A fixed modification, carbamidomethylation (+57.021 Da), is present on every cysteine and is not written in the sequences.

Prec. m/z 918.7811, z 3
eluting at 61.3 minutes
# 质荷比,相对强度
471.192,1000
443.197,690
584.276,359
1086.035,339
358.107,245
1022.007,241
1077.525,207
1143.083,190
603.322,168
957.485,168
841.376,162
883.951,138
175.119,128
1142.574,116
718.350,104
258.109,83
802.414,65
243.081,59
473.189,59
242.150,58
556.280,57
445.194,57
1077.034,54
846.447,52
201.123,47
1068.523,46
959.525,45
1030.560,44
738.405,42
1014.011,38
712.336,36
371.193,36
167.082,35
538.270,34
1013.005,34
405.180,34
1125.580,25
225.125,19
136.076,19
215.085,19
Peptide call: [Gln->pyro-Glu]-QMDLLQEFYETTLEALKDAKNDR
Probability correct: 0.99
Chemical formula: C120H188N30O42S
Mass error: -0.1 ppm
Matched intensity: 92%
Bonds covered: 14 of 22
Protein: COP9 signalosome complex subunit 2 (COPS2, P61201)
Fragment assignments:
175.119	y_1
603.322	y_5
718.350	y_6
846.447	y_7
959.525	y_8
1030.560	y_9
802.414	y_14++
883.951	y_15++
957.485	y_16++
1022.007	y_17++
1086.035	y_18++
1142.574	y_19++
243.081	b_2
358.107	b_3
471.192	b_4
584.276	b_5
712.336	b_6
841.376	b_7
1013.005	y_17-H2O++
1077.034	y_18-H2O++
1077.525	y_18-NH3++
215.085	a_2
443.197	a_4
556.280	a_5
242.150	internal LQ
258.109	internal QE
371.193	internal LQE
405.180	internal QEF
136.076	imm. Y
1143.083	y_19++ isotope

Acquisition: Organism(s): Homo sapiens. The sample was digested using trypsin. Fragmented by HCD.